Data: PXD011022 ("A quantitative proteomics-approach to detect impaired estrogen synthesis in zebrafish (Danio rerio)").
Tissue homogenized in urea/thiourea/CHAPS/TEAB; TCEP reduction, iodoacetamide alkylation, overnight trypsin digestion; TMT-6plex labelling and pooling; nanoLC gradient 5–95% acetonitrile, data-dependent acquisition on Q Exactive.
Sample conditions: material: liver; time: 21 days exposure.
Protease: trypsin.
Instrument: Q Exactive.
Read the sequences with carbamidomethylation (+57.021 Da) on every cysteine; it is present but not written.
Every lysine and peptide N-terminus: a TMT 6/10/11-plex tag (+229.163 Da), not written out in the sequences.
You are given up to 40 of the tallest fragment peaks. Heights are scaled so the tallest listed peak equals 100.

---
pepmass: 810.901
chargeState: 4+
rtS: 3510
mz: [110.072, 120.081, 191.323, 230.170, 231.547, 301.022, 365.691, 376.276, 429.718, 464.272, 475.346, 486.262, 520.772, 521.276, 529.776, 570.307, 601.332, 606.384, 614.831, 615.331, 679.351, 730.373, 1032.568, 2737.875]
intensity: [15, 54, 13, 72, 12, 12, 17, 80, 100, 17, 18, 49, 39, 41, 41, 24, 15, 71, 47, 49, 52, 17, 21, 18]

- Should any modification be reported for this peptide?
  Negative.

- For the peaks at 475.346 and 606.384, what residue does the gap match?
  The peaks are 131.038 apart, matching methionine (M) with residue mass 131.040.

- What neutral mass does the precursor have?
  It is 3239.575 Da, since (m/z − 1.00728) × 4 gives that value.

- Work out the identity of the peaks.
  376.276: y1 +K
475.346: y2 +V
606.384: y3 +M
1032.568: y7
464.272: b2 +AY
601.332: b3 +H
730.373: b4 +E
365.691: b4++
429.718: b5++ +Q
486.262: b6++ +L
529.776: b7++ +S
614.831: b9++ +VA
679.351: b10++ +E
520.772: b7-H2O++
570.307: b8-H2O++
110.072: Imm-H
120.081: Imm-F
230.170: cleaved tag
521.276: b7-H2O++ M+1
615.331: b9++ M+1

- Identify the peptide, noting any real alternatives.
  {"AYHEQLSVAEITNSCFEPSNQMVK": 0.99}